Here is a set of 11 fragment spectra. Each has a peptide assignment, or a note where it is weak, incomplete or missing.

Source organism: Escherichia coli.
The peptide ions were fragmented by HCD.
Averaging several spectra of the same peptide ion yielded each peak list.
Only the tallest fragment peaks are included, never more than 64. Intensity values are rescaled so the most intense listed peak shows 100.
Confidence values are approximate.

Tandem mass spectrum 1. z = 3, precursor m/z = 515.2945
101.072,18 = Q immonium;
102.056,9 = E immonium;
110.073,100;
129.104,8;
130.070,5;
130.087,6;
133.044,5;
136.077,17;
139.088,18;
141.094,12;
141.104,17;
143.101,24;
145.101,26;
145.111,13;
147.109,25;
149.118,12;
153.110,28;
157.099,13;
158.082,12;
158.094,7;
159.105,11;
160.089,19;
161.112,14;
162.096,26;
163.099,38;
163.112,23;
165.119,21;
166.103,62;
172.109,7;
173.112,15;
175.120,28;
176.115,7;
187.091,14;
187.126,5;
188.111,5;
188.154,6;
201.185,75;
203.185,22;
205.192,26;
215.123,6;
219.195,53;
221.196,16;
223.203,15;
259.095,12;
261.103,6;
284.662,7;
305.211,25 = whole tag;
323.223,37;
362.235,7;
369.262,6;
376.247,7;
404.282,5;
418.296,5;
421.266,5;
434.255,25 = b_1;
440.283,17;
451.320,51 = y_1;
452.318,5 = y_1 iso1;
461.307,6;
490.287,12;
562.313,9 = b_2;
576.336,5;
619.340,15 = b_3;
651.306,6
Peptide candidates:
#1 [iTRAQ8plex]-EQGFNNVK[iTRAQ8plex]	high, 90%
PTMs: an iTRAQ 8-plex tag on the N-terminus and an iTRAQ 8-plex tag on K8 | Chemical formula: C54[13C]14H110N18[15N]2O20

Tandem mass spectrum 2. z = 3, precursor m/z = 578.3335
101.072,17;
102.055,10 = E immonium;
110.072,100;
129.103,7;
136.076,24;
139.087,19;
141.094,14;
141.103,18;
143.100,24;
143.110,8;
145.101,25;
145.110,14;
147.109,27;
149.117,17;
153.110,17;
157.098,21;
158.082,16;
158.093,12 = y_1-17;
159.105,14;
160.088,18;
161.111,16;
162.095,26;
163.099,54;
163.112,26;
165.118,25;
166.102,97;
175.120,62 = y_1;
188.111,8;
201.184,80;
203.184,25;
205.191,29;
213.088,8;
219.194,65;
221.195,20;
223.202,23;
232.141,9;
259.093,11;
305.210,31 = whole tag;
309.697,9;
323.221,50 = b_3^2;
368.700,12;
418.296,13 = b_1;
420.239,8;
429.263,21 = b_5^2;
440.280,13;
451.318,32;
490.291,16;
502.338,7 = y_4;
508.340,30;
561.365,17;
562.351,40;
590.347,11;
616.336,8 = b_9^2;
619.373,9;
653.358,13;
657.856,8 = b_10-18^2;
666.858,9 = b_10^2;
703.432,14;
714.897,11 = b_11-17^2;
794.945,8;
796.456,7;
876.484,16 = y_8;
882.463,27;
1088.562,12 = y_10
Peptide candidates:
#1 [iTRAQ8plex]-IARPDASSETLIR	very high, 99%
PTMs: an iTRAQ 8-plex tag on the N-terminus | Chemical formula: C67[13C]7H129N22[15N]O24

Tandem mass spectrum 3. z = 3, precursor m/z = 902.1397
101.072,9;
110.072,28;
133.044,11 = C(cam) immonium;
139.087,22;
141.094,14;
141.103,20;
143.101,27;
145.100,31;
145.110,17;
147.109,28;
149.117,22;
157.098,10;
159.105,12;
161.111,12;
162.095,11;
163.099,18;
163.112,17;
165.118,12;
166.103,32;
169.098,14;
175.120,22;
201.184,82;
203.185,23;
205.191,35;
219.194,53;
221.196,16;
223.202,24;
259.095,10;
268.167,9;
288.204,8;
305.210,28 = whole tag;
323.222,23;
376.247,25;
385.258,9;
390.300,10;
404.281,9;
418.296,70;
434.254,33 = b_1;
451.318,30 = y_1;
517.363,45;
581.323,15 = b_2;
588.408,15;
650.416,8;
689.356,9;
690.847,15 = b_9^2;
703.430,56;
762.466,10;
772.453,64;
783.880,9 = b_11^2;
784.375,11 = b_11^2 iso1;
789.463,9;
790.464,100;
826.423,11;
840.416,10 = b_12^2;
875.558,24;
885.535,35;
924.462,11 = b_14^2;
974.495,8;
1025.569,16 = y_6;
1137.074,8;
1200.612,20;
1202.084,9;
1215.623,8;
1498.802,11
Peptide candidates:
#1 [iTRAQ8plex]-EFIC[Carbamidomethyl]TGRPDEGIPAVC[Carbamidomethyl]FK[iTRAQ8plex]	high, 90%
PTMs: an iTRAQ 8-plex tag on the N-terminus, carbamidomethylation on C4, carbamidomethylation on C16 and an iTRAQ 8-plex tag on K18 | Chemical formula: C106[13C]14H190N30[15N]2O34S2

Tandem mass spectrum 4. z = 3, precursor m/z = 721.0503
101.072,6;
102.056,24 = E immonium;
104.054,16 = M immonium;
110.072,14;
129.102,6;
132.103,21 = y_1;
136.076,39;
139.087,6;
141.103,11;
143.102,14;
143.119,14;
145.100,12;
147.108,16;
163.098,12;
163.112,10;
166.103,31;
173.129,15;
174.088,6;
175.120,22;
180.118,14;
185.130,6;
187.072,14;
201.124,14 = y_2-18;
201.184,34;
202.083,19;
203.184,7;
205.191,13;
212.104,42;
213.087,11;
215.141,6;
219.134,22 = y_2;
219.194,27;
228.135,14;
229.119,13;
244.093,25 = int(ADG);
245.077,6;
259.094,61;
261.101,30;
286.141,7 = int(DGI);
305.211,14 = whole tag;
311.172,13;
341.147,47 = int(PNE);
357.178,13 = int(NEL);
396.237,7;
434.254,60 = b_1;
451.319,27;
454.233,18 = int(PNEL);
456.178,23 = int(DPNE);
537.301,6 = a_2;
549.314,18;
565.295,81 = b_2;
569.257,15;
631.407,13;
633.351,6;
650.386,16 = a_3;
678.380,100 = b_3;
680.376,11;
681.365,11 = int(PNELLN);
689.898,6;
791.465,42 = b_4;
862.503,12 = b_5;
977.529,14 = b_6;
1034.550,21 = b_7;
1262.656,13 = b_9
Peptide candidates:
#1 [iTRAQ8plex]-EMLIADGIDPNELLNSL	very high, 99%
PTMs: an iTRAQ 8-plex tag on the N-terminus | Chemical formula: C87[13C]7H157N22[15N]O32S

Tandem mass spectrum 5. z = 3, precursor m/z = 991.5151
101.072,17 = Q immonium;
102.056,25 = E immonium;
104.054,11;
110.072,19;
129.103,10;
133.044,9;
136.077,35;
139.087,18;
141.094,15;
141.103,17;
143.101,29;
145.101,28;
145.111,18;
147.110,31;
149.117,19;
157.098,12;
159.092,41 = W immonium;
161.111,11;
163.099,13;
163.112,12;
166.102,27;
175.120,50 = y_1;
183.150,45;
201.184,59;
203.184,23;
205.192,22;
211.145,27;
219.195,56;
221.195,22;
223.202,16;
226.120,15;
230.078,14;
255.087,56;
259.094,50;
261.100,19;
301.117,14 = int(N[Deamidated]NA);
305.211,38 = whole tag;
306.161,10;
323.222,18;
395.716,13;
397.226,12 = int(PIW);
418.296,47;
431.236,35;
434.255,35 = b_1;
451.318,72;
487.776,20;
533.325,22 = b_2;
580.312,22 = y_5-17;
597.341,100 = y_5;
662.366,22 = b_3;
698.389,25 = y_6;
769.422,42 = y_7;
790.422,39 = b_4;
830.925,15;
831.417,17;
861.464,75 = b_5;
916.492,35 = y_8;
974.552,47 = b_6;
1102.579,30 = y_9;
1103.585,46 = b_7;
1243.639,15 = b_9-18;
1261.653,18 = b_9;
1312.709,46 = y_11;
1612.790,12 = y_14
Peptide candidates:
#1 [iTRAQ8plex]-EVEQALESAVN[Deamidated]NAPIWFATPPVER	low, 55%
#2 [iTRAQ8plex]-EVEQALESAVNN[Deamidated]APIWFATPPVER	low, 45%

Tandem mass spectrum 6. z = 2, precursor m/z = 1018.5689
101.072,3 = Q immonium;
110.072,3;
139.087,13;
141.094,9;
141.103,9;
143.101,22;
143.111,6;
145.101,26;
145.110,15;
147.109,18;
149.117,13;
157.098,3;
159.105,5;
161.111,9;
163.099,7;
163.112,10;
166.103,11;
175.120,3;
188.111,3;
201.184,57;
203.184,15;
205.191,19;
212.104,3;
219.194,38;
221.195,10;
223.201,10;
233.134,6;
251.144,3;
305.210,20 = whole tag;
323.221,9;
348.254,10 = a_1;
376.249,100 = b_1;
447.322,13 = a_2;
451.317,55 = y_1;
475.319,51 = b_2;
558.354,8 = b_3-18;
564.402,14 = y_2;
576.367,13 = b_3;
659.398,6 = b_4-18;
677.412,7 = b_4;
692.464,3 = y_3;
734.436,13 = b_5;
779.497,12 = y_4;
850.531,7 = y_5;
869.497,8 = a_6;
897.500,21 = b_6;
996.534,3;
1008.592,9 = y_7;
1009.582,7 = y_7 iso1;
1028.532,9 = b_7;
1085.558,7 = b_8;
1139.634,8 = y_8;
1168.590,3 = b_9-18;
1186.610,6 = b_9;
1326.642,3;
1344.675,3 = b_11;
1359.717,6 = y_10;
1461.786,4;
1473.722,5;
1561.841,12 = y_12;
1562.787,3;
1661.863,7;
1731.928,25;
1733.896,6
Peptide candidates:
#1 [iTRAQ8plex]-AVTTGYMGTASQIK[iTRAQ8plex]	very high, 99%
PTMs: an iTRAQ 8-plex tag on the N-terminus and an iTRAQ 8-plex tag on K14 | Chemical formula: C75[13C]14H150N22[15N]2O27S

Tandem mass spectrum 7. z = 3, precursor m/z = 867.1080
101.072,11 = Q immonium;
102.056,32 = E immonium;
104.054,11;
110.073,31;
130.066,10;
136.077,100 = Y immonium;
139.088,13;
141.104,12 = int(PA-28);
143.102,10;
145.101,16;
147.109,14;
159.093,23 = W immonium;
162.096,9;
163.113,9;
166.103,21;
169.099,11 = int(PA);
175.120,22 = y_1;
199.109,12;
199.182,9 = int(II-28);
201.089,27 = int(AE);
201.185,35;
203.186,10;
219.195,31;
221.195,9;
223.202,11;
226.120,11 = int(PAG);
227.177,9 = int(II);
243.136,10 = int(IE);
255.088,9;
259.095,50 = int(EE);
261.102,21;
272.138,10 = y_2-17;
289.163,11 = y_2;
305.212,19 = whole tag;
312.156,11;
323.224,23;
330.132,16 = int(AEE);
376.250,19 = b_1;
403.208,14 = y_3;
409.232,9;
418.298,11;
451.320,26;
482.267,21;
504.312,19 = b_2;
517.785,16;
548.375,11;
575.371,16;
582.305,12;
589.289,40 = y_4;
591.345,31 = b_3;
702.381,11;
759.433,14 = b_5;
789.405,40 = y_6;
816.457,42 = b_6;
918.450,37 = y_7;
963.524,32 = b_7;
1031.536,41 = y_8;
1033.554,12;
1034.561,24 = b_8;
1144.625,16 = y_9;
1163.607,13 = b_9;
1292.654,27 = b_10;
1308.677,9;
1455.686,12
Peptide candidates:
#1 [iTRAQ8plex]-AQSPAGFAEEYIIESIWNNR	very high, 99%
PTMs: an iTRAQ 8-plex tag on the N-terminus | Chemical formula: C110[13C]7H175N30[15N]O36

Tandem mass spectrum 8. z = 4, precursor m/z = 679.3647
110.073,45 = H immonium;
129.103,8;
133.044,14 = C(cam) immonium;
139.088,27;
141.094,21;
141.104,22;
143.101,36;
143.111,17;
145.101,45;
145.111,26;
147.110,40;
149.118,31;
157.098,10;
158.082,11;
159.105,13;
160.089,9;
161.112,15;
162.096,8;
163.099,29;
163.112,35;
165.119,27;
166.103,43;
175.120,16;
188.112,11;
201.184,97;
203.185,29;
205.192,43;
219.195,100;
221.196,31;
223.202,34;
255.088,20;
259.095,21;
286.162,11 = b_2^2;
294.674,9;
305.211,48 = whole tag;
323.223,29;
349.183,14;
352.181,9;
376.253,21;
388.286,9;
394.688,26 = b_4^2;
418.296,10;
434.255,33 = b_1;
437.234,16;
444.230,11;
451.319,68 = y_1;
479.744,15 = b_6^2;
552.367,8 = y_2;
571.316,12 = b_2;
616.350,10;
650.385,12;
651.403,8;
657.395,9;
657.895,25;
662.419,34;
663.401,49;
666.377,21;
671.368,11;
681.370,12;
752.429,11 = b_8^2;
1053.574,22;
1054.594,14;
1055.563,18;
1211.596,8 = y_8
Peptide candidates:
#1 [iTRAQ8plex]-EHC[Carbamidomethyl]GIGIK[iTRAQ8plex]PC[Carbamidomethyl]SEEGTK[iTRAQ8plex]	very high, 99%
PTMs: an iTRAQ 8-plex tag on the N-terminus, carbamidomethylation on C3, an iTRAQ 8-plex tag on K8, carbamidomethylation on C10 and an iTRAQ 8-plex tag on K16 | Chemical formula: C94[13C]21H192N31[15N]3O36S2

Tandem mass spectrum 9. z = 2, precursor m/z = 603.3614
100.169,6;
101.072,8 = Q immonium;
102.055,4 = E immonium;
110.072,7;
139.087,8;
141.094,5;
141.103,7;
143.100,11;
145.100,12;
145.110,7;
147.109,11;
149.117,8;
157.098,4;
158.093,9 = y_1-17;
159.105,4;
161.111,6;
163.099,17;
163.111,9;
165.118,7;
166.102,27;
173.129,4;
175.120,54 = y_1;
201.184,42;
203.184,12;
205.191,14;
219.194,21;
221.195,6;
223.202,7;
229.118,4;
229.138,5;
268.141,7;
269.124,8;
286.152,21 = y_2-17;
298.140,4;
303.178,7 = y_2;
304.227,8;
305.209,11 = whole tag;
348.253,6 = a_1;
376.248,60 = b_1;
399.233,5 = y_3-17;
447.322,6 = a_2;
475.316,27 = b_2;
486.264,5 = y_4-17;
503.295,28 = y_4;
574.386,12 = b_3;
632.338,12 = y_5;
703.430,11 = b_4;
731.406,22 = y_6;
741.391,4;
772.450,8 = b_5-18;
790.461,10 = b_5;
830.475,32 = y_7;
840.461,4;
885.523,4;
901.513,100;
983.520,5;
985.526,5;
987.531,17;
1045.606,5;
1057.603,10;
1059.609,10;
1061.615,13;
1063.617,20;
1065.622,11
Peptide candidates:
#1 [iTRAQ8plex]-AVVESIQR	very high, 99%
PTMs: an iTRAQ 8-plex tag on the N-terminus | Chemical formula: C45[13C]7H92N15[15N]O16

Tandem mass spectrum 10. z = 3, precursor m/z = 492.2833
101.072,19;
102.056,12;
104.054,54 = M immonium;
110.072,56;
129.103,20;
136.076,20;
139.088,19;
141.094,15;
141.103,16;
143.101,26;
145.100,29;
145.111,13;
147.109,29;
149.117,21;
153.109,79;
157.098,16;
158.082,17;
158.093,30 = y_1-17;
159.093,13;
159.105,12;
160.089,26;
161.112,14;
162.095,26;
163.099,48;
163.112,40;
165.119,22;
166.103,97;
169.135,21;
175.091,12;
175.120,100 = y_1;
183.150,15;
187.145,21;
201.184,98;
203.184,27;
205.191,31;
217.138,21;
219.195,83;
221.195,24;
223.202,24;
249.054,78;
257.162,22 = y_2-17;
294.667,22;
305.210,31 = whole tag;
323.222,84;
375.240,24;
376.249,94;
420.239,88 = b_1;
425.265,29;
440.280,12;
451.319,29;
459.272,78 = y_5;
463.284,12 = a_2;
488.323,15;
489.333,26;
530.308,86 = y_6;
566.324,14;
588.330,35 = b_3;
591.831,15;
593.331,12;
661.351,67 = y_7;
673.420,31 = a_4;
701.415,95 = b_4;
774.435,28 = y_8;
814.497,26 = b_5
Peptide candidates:
#1 [iTRAQ8plex]-DAPIIMAGAGVR	very high, 99%
PTMs: an iTRAQ 8-plex tag on the N-terminus | Chemical formula: C57[13C]7H111N18[15N]O18S

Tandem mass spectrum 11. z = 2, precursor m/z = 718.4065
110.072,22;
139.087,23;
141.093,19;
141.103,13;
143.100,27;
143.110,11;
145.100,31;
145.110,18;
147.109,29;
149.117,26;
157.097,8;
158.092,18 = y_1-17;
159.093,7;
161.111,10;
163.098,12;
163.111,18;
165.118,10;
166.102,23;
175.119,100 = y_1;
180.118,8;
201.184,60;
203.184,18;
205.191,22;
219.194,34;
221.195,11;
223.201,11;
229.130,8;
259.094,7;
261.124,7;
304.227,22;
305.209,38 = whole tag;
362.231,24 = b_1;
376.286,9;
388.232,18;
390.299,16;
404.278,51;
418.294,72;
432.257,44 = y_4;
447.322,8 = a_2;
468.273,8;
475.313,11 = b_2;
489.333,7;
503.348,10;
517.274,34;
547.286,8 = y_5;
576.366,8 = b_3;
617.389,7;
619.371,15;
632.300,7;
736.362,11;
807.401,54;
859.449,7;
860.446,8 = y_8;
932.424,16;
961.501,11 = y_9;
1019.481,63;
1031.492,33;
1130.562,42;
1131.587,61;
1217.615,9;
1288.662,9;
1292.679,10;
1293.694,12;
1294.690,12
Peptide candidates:
#1 [iTRAQ8plex]-GITLAEDGSLR	very high, 99%
PTMs: an iTRAQ 8-plex tag on the N-terminus | Chemical formula: C54[13C]7H106N17[15N]O21